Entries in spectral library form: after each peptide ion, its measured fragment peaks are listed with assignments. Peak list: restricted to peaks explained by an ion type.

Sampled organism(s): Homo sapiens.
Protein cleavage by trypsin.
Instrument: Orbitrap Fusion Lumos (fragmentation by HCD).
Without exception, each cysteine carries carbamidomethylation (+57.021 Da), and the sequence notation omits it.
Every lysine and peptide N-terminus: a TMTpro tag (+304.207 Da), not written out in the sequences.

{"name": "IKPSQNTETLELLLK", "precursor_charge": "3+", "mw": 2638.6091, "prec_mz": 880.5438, "x": [215.139,305.214,390.304,418.298,425.804,451.320,517.848,564.404,581.876,582.377,638.897,677.488,689.420,744.937,753.942,754.443,790.572,795.461,795.961,804.466,850.601,852.003,861.009,861.510,874.544,874.874,901.606,916.524,917.021,919.615,925.529,926.030,973.563,982.071,982.572,1032.699,1038.613,1039.115,1111.667,1112.167,1133.746,1162.743,1262.792,1263.796,1363.841,1790.017,1791.029], "y": [3,13,6,20,16,70,3,67,4,4,12,42,11,3,32,33,30,10,13,44,24,10,19,26,3,15,3,4,6,22,66,100,4,21,47,10,8,13,4,7,10,3,3,4,4,4,5], "ion": ["internal-TL","intact tag","a1","b1","b2²⁺","y1","b4²⁺","y2","b5²⁺","b5²⁺ M+1","b6²⁺","y3","b7²⁺","b8-H2O²⁺","b8²⁺","b8²⁺ M+1","y4","b9-H2O²⁺","b9-H2O²⁺ M+1","b9²⁺","b2","b10-H2O²⁺","b10²⁺","b10²⁺ M+1","prec-H2O³⁺","prec-NH3³⁺","y5-H2O","b11-H2O²⁺","b11-NH3²⁺","y5","b11²⁺","b11²⁺ M+1","b12-NH3²⁺","b12²⁺","b12²⁺ M+1","y6","b13²⁺","b13²⁺ M+1","y14²⁺","y14²⁺ M+1","y7","b5","y8","y8 M+1","y9","y13","y13 M+1"]}
P(correct): 0.99

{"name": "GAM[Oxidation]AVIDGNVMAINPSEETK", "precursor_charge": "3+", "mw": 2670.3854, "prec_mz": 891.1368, "x": [185.092,212.103,229.118,271.139,286.139,287.098,305.214,386.167,400.182,433.272,443.177,451.319,488.765,497.772,552.367,580.308,587.348,602.325,651.345,663.399,681.409,686.415,722.417,750.413,792.442,799.498,810.452,863.497,897.484,914.525,976.525,978.524,994.536,1035.546,1085.592,1091.559,1108.579,1121.592,1149.588,1221.665,1248.657,1292.704,1315.694,1379.694,1380.698,1386.738,1423.743,1424.744], "y": [4,5,3,3,4,8,9,6,16,9,4,36,4,20,35,15,4,7,39,5,22,12,4,89,6,5,18,35,21,7,9,24,100,5,6,10,49,5,18,11,11,8,4,4,4,4,6,8], "ion": ["internal-PS","internal-NP","internal-ID","internal-GNV","internal-IDG","internal-DGN","intact tag","internal-DGNV","internal-IDGN","b2","internal-PSEE","y1","y6-H2O²⁺","y6²⁺","y2","b3","b4-CH4SO","y8-H2O²⁺","b4","y3-H2O","y3","b5-CH4SO","a5","b5","y4-H2O","b6-CH4SO","y4","b6","y5","b7-CH4SO","y6-H2O","b7","y6","b8","b9-CH4SO","y7-NH3","y7","a9","b9","y8","b10","y9","b11-CH4SO","b11","b11 M+1","b12-CH4SO","y10","y10 M+1"]}
P(correct): 0.99

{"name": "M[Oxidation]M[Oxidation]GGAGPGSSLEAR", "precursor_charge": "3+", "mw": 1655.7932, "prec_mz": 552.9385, "x": [155.081,175.119,205.064,212.103,242.113,246.156,305.214,375.198,399.708,408.714,428.219,437.224,452.250,488.282,535.287,575.314,592.308,599.286,649.330,656.306,662.346,701.357,713.328,719.367,756.371,777.388,784.364,798.408,799.397,816.420,841.386,855.430,856.416,873.441,944.478,1001.499,1058.521], "y": [11,15,4,4,5,37,14,13,13,48,7,5,74,15,4,34,5,4,22,5,38,8,39,100,8,29,19,5,4,99,25,5,5,70,26,11,7], "ion": ["internal-GP","y1","internal-M[Oxidation]G","internal-GPG","internal-PGS","y2","intact tag","y3","y8-H2O²⁺","y8²⁺","y9-H2O²⁺","y9²⁺","b1","y4","b2-CH4SO","y5","b3-CH4SO","b2","b4-CH4SO","b3","y6","y7-H2O","b4","y7","a5","b6-CH4SO","b5","y8-H2O","y8-NH3","y8","b6","y9-H2O","y9-NH3","y9","y10","y11","y12"]}
P(correct): 0.99

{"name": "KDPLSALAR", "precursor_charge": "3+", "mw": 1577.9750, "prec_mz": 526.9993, "x": [158.092,175.119,201.123,229.129,246.156,305.214,369.213,369.263,426.776,430.277,475.302,482.297,517.309,520.997,531.845,553.335,566.353,575.360,601.874,610.879,667.420,702.932,709.429,727.446,842.472], "y": [2,15,1,2,1,2,2,2,44,2,2,1,3,2,3,1,4,4,3,12,5,2,36,100,5], "ion": ["y1-NH3","y1","internal-LS","y2-NH3","y2","intact tag","internal-PLSA","b1²⁺","b2²⁺","y4","b3²⁺","internal-PLSAL","y5","prec-H2O³⁺","b4²⁺","internal-PLSALA","b5-H2O²⁺","b5²⁺","b6-H2O²⁺","b6²⁺","b7²⁺","b8²⁺","y7-H2O","y7","y8"]}
P(correct): 0.99

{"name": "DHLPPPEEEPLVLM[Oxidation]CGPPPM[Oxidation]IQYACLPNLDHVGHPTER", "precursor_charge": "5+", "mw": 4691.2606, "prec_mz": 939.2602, "x": [110.071,175.119,279.154,310.212,315.112,335.696,365.095,384.223,420.242,421.208,466.738,478.178,486.238,502.262,529.305,550.250,557.301,582.240,610.318,610.819,639.320,642.389,670.384,674.838,675.340,679.293,686.342,686.842,696.341,723.365,723.866,767.437,779.907,780.408,795.408,829.441,829.942,885.982,886.484,932.466,1047.494,1199.089,1199.590,1219.623,1222.584,1231.087,1231.589,1348.665,1349.670,1371.673,1372.676], "y": [4,8,6,7,5,8,6,11,13,4,6,5,4,28,5,6,41,9,7,8,5,19,100,45,51,20,9,10,23,20,30,7,49,65,12,32,43,7,12,27,5,9,24,4,4,7,17,9,11,17,25], "ion": ["H immonium","y1","b2²⁺","internal-PLV","internal-CGP","b3²⁺","internal-M[Oxidation]CG","b4²⁺","b1","internal-PPPE","y8²⁺","internal-LM[Oxidation]CG","internal-PM[Oxidation]IQ","y4","a2","internal-PPPEE","b2","internal-PPEEE","b8²⁺","b8²⁺ M+1","y5","a3","b3","b9²⁺","b9²⁺ M+1","internal-PPPEEE","y12²⁺","y12²⁺ M+1","y6","b10²⁺","b10²⁺ M+1","b4","b11²⁺","b11²⁺ M+1","y7","b12²⁺","b12²⁺ M+1","b13²⁺","b13²⁺ M+1","y8","y9","y21-CH4SO²⁺","y21-CH4SO²⁺ M+1","b8","y21-NH3²⁺","y21²⁺","y21²⁺ M+1","b9","b9 M+1","y12","y12 M+1"]}
P(correct): 0.99